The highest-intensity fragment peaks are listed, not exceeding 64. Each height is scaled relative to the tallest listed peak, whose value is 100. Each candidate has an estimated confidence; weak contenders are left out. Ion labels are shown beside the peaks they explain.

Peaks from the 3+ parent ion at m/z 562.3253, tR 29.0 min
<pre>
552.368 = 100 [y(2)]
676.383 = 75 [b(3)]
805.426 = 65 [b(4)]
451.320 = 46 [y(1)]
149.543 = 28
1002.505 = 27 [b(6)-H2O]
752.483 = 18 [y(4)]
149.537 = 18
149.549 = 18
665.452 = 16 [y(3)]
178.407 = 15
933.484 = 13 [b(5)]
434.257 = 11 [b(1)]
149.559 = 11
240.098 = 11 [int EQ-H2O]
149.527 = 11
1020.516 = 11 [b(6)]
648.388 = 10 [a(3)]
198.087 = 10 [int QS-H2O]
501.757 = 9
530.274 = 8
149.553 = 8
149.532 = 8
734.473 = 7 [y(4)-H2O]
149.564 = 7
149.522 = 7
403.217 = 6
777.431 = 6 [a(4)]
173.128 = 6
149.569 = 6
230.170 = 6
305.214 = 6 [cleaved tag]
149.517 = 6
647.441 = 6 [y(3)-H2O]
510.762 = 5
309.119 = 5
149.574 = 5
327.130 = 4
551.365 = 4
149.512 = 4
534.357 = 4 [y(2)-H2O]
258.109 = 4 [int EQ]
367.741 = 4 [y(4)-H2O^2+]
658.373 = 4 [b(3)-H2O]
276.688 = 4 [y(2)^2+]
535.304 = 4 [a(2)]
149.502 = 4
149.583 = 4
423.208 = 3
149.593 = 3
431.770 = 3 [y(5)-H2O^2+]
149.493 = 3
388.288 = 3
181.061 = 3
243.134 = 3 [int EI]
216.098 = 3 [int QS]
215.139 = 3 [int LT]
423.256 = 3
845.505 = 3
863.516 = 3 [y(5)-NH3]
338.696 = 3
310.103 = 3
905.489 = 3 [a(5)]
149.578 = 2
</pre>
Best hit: (+304.21)-EEIEQSLTK(+304.21)
Match confidence: almost certain, 99%
Molecular formula: C61[13C]14H127N13[15N]4O25
Mass error: +0.0 ppm
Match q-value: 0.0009
From protein: E3 ubiquitin/ISG15 ligase TRIM25 (TRIM25, Q14258)
Organism: Homo sapiens
Stretches of unproven order: E2-I3

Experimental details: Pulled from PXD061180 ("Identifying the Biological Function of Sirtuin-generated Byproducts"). The sample is from Homo sapiens. Sample conditions: strain: HCT116; material: cell lysate; extract: soluble fraction after 48-58 °C heat gradient; multiplexed treatments: water control, O-acetyl-ADP-ribose, ADP-ribose, nicotinamide, NAD, AMP (1 mM each). The protease here was trypsin. Spectra were recorded on Orbitrap Fusion Lumos using HCD fragmentation.